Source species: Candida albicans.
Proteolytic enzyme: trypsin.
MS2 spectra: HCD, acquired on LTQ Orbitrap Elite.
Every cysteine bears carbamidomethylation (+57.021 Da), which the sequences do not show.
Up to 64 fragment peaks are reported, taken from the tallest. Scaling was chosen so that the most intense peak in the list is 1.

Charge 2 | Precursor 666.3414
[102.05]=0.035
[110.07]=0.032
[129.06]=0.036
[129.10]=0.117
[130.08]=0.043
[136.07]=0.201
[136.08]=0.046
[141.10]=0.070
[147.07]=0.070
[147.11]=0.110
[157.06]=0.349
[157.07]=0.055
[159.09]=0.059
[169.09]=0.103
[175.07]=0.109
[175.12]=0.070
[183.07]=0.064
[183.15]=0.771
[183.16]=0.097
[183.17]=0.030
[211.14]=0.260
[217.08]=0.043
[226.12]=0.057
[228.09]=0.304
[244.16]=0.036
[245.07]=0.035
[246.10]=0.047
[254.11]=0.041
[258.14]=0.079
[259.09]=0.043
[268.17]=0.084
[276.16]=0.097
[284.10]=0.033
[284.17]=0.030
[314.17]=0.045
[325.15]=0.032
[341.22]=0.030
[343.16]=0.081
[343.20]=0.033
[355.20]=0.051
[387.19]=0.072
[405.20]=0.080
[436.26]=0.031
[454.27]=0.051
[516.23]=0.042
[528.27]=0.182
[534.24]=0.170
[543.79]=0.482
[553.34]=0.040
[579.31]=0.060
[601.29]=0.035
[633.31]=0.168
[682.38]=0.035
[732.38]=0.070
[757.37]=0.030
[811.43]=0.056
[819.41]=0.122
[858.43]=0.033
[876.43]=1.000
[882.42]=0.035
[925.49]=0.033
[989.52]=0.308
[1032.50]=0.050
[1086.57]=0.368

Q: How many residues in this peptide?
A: 13 residues long.

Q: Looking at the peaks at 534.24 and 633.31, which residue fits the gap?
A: Gap: 99.07 | Match: valine (V) | Residue mass: 99.07

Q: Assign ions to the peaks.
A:
- 276.16: y2
- 405.20: y3
- 534.24: y4
- 633.31: y5
- 732.38: y6
- 819.41: y7
- 876.43: y8
- 989.52: y9
- 1086.57: y10
- 543.79: y10^2
- 579.31: y11^2
- 387.19: y3-H2O
- 516.23: y4-H2O
- 858.43: y8-H2O
- 325.15: b4-H2O
- 259.09: internal EE
- 268.17: internal PIG
- 343.20: internal GSVV
- 553.34: internal PIGSVV

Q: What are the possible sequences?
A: SSAPIGSVVEEEK
Probability correct: 99%

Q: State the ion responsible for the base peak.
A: m/z 876.43 is y8: the last 8 residues (GSVVEEEK), charge 1+.

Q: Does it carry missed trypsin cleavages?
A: No site was missed.

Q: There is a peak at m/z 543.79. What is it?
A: m/z 543.79 is identified as y10^2, representing the last 10 residues (PIGSVVEEEK), charge 2+.